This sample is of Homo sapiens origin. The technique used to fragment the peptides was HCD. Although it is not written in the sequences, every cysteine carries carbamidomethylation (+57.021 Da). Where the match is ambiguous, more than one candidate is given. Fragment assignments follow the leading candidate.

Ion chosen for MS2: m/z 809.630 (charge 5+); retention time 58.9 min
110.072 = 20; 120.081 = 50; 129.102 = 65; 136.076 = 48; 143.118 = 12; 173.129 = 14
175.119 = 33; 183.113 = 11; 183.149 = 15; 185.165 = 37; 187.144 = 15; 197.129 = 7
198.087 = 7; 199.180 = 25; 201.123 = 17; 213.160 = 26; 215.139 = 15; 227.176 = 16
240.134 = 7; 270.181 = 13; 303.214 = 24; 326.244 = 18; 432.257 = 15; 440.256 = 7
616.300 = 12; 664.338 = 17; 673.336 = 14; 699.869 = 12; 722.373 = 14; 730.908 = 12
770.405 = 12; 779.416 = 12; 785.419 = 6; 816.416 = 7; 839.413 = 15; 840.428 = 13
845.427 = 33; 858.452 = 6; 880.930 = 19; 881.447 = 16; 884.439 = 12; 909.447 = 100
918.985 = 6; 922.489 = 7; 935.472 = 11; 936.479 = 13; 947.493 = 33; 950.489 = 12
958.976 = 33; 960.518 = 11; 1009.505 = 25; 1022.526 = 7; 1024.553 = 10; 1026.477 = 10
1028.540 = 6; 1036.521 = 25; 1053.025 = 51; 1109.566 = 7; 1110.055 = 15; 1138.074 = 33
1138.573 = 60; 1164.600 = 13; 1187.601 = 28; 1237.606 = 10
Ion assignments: y16++ 909.447, y21++ iso1 1138.573, y19++ 1053.025, immonium Y 136.076, internal-VL-CO 185.165, y17++ 958.976, y1 175.119, y21++ 1138.074, y14++ 845.427, y22++ 1187.601, internal-VL 213.160, internal-LI-CO 199.180, y18++ 1009.505, y8 1036.521, y2 303.214, y15++ 880.930, internal-LVL 326.244, y10++ 664.338, internal-LS 201.123, internal-LI 227.176, y3 432.257, y18+++ 673.336, internal-LS-CO 173.129, b16++ 722.373, y9 1164.600, y7 iso1 936.479, internal-IVG 270.181, y11++ 699.869, b17-NH3++ 770.405, b14++ 616.300, internal-LS-H2O 183.113, y7 935.472, y20++ 1109.566, b10 816.416
Hits:
- ASSGASGGKIDNSVLVLIVGLSTVGAGAYAYKTMKEDEKR via the M+1 peak	90%
Elemental formula: C175H292N48O59S; Theoretical neutral mass: 4042.1045 Da; Intensity explained: 65%; From protein: Apoptosis-inducing factor 1, mitochondrial (AIFM1, O95831); Position in protein: 55-94; Species: Homo sapiens; Neutral mass: 4043.114 Da (M+1 peak); Order not shown by the fragments: A1-I10, D11-V14, L15-V16, G27-Y29, M34-D37